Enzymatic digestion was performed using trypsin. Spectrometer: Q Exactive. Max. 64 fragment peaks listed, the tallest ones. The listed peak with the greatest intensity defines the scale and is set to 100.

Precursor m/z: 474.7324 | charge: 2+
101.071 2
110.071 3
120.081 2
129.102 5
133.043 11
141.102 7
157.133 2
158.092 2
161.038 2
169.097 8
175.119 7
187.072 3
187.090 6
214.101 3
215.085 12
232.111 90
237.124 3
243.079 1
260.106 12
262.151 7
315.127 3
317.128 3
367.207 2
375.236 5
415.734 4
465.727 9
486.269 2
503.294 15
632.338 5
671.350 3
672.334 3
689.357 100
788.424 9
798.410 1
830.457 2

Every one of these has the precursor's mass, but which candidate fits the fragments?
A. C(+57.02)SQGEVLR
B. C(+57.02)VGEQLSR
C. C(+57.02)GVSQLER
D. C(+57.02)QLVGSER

The answer is B. Totals of matched b and y ions: 2 for A, 9 for B, 4 for C and 2 for D.

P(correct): 0.99
Matched peaks: y1 175.12 | y2 262.15 | y3 375.24 | y4 503.29 | y5 632.34 | y6 689.36 | y7 788.42 | b2 260.11 | b3 317.13 | y1-NH3 158.09 | y4-NH3 486.27 | y6-H2O 671.35 | y6-NH3 672.33 | a1 133.04 | a2 232.11 | precursor-H2O 2+ 465.73 | int(GE) 187.07 | int(GEQ) 315.13 | imm. Q 101.07